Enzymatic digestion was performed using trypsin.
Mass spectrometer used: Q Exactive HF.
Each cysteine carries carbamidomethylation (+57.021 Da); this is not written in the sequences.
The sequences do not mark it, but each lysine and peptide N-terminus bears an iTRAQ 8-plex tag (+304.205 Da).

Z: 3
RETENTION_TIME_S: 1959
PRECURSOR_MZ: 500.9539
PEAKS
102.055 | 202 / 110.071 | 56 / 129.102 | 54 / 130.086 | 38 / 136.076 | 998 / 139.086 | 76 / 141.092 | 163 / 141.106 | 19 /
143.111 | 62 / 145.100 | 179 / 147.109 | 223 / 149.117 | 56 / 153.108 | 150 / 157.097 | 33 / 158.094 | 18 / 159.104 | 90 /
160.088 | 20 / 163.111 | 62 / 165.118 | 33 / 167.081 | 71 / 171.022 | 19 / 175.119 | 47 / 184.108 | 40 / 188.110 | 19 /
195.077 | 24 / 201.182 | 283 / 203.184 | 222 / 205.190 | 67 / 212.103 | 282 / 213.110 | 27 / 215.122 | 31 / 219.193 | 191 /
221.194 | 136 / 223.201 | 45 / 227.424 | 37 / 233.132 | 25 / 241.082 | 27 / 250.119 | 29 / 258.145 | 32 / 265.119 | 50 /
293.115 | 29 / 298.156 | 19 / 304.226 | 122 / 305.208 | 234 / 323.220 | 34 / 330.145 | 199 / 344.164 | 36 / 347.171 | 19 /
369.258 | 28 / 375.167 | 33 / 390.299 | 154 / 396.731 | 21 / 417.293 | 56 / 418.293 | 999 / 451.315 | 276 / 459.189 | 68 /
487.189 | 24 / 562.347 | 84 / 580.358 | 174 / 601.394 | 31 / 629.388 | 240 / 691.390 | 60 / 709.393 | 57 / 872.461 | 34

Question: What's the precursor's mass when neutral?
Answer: 1499.840 Da, obtained as 3 × (m/z − 1.00728).

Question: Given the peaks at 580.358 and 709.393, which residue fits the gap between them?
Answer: With a residue mass of 129.043, glutamate (E) matches the gap of 129.035.

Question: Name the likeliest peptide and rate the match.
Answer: LPNYEEK
Posterior probability: 98%
Not ruled out: none

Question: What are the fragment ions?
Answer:
imm(E)	102.055
imm(Y)	136.076
internal PN-CO	184.108
internal PN	212.103
tag ion	305.208
internal PNY	375.167
a1	390.299
b1	418.293
y1	451.315
y2-H2O	562.347
y2	580.358
a3	601.394
b3	629.388
y3-H2O	691.390
y3	709.393
y4	872.461

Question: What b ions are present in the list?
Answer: b1 and b3.

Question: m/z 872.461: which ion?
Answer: That's y4 at m/z 872.461, in other words the last 4 residues (YEEK), charge 1+.

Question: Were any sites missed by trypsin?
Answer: Missed sites: 0.